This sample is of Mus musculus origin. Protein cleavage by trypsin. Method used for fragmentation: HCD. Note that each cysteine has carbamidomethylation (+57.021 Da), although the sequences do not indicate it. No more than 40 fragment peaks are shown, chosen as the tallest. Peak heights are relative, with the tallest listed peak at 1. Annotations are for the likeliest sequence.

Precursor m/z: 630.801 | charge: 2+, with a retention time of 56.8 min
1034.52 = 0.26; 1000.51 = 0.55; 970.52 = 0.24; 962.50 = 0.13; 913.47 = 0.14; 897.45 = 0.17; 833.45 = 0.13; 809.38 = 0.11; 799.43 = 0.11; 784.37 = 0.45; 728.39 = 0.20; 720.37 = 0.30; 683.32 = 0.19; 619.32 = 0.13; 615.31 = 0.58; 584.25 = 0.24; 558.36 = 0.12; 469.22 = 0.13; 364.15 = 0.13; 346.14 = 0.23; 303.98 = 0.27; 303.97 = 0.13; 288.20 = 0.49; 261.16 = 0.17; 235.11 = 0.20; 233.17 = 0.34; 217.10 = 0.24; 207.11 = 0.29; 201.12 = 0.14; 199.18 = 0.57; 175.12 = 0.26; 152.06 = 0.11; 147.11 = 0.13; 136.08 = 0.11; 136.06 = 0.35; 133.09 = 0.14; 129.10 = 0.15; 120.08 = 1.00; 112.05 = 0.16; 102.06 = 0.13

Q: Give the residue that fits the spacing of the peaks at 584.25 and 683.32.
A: Measured gap 99.07 versus residue mass 99.07: a match to valine (V).

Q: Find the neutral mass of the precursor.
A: The value is 1259.587 Da, the product of (m/z − 1.00728) and 2.

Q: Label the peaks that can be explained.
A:
175.12	y1 +R
469.22	y3 +M[Oxidation]F
584.25	y4 +D
683.32	y5 +V
784.37	y6 +T
897.45	y7 +L
235.11	b2 +FS
364.15	b3 +E
619.32	y5-CH4SO
720.37	y6-CH4SO
833.45	y7-CH4SO
962.50	y8-CH4SO
217.10	b2-H2O
346.14	b3-H2O
207.11	a2
102.06	E immonium
120.08	F immonium

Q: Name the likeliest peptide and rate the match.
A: FSELTVDM[Oxidation]FR [0.99]
Further peaks fit a co-eluting peptide: IFSNALPDDLR, charge 2, m/z 630.83; its peaks: b2 261.16, y2 288.20, y5 615.31, y6 728.39, y7 799.43, y8 913.47, y9 1000.51